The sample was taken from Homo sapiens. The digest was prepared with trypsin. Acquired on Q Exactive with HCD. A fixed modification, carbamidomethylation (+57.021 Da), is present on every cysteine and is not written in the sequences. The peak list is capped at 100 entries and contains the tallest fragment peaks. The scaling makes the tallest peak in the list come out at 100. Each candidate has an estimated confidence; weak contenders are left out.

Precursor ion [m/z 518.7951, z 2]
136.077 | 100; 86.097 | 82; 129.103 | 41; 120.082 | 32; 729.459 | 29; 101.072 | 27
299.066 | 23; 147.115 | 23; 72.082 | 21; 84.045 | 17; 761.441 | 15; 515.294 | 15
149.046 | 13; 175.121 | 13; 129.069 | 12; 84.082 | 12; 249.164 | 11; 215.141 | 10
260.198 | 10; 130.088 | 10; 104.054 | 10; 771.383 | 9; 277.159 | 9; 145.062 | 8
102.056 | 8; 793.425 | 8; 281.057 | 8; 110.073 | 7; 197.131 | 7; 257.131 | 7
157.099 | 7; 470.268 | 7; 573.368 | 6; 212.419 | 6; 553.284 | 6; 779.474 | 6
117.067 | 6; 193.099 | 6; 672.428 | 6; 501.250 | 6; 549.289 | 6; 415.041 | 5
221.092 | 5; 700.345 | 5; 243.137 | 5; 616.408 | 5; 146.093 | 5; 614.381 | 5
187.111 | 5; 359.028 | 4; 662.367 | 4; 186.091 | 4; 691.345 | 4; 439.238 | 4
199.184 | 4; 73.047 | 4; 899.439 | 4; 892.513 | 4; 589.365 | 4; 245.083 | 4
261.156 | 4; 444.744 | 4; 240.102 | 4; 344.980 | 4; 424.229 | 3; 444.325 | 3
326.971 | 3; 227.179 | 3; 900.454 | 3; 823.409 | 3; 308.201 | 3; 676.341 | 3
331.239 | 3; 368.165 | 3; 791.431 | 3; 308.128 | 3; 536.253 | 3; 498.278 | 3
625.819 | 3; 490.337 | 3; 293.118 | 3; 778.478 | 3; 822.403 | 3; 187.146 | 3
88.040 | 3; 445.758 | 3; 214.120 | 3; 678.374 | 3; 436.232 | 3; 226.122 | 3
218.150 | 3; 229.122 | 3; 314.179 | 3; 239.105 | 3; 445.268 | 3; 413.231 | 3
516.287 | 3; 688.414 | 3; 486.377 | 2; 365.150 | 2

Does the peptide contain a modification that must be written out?
No modifications to list.

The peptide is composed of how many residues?
10 residues.

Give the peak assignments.
72.08 imm V, 84.05 imm E-H2O, 84.08 imm K-NH3, 86.10 imm L/I, 102.06 imm E, 117.07 a2, 129.10 y1-H2O, 130.09 y1-NH3, 136.08 imm Y, 145.06 b2, 147.12 y1, 260.20 y2, 308.13 b3, 331.24 y3, 365.15 b4, 444.33 y4, 573.37 y5, 672.43 y6, 729.46 y7, 892.51 y8

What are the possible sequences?
1) SGYGVELAIK: almost certain, 99%

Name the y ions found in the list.
y1, y2, y3, y4, y5, y6, y7 and y8.